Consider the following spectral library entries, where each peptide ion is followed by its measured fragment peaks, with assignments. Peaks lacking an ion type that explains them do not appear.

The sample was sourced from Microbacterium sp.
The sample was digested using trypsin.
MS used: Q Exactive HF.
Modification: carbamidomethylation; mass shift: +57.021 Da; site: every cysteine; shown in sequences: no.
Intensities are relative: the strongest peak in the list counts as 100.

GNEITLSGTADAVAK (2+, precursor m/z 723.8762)
m/z = 172.071, intensity = 85, label = b2
m/z = 218.149, intensity = 18, label = y2
m/z = 284.088, intensity = 25, label = b3-17
m/z = 301.114, intensity = 77, label = b3
m/z = 732.390, intensity = 26, label = y8
m/z = 819.421, intensity = 76, label = y9
m/z = 932.502, intensity = 26, label = y10
m/z = 1033.555, intensity = 100, label = y11
m/z = 1146.632, intensity = 14, label = y12
ID confidence: near certain, 99%